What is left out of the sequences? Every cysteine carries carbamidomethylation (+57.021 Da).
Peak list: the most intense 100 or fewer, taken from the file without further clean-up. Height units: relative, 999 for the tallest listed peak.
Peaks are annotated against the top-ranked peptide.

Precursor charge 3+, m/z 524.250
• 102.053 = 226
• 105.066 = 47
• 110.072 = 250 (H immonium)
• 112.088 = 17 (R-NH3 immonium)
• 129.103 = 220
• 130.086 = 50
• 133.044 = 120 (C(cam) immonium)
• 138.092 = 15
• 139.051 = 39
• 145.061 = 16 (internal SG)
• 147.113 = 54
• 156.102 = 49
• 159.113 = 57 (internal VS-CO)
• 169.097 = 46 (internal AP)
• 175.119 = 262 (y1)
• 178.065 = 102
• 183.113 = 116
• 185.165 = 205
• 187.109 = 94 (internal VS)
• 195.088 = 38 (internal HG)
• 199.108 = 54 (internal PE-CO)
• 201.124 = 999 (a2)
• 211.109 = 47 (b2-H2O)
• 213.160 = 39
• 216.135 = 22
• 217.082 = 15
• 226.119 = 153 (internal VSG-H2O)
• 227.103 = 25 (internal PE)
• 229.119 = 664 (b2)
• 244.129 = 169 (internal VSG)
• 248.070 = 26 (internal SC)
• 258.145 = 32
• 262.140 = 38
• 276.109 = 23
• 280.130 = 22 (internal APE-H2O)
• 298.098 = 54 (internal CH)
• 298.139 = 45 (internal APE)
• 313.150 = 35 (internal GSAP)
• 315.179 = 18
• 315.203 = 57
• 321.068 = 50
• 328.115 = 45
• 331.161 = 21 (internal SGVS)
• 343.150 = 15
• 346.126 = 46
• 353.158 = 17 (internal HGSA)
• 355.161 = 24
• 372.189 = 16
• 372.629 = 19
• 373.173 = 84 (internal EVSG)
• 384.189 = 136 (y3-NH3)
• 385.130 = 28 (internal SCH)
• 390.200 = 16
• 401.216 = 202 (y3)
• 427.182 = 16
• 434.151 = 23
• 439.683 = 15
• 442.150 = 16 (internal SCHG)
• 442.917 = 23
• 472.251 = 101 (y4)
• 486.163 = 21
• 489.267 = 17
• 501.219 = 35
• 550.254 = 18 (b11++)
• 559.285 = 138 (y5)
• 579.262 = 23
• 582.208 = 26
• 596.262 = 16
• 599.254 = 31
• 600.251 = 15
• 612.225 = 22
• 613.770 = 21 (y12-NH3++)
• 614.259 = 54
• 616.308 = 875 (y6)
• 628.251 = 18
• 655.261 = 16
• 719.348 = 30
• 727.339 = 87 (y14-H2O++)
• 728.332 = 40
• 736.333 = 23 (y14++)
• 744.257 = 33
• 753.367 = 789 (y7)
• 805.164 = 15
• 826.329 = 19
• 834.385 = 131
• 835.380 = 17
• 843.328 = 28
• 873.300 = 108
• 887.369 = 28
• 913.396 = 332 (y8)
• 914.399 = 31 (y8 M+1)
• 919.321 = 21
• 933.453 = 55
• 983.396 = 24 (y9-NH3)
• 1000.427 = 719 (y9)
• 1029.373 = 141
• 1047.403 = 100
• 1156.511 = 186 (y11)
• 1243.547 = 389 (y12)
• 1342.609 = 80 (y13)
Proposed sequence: VEVSGVSCHGSAPER, confident
Chemical formula: C63H103N21O24S
Calculated monoisotopic mass: 1569.7206 Da
Intensity explained: 73%
Probably co-isolated: IVDTEVQDK/2 at m/z 523.77, with 147.113 y1, 213.160 b2, 262.140 y2, 390.200 y3, 489.267 y4, 834.385 y7, 933.453 y8

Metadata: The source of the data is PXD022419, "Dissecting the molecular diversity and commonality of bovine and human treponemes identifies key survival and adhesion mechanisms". Conditions of this sample: material: cell pellet. The digesting enzyme was trypsin. Acquisition was done on Q Exactive.